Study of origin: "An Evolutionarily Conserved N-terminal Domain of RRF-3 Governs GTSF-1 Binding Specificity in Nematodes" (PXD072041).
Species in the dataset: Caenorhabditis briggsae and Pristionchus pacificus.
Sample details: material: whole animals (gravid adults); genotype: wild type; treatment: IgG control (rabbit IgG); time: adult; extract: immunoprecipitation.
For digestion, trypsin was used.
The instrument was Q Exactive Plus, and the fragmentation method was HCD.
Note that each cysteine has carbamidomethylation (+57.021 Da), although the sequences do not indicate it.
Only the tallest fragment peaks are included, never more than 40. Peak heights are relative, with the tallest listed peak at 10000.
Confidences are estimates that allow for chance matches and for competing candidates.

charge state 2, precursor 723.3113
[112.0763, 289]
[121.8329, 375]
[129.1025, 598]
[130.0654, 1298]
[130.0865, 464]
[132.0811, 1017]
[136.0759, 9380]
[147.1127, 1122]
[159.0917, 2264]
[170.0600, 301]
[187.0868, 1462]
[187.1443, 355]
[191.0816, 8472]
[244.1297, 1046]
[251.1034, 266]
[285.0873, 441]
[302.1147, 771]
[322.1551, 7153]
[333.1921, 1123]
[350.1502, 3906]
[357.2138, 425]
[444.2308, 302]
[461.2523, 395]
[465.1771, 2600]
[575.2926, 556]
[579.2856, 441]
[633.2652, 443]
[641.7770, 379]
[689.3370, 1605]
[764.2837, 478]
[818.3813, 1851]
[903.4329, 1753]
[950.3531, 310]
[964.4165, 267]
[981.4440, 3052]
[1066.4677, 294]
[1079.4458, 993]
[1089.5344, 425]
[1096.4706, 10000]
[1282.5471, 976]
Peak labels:
129.10 → y1-H2O
130.09 → y1-NH3
136.08 → imm. Y
147.11 → y1
159.09 → imm. W
302.11 → int WD
322.16 → a2
333.19 → y2
350.15 → b2
461.25 → y3
465.18 → b3
575.29 → y4
633.27 → y9-NH3++
641.78 → y9++
689.34 → y5
818.38 → y6
964.42 → y7-NH3
981.44 → y7
1079.45 → y8-NH3
1096.47 → y8
1282.55 → y9
Possible sequences:
1. YWDYENNQWK, probability 0.99
Elemental formula: C68H84N16O20
Protein match: Cytochrome c oxidase subunit 4 (WBGene00274081, A0A2A6BMN4)
Neutral mass: 1444.608 Da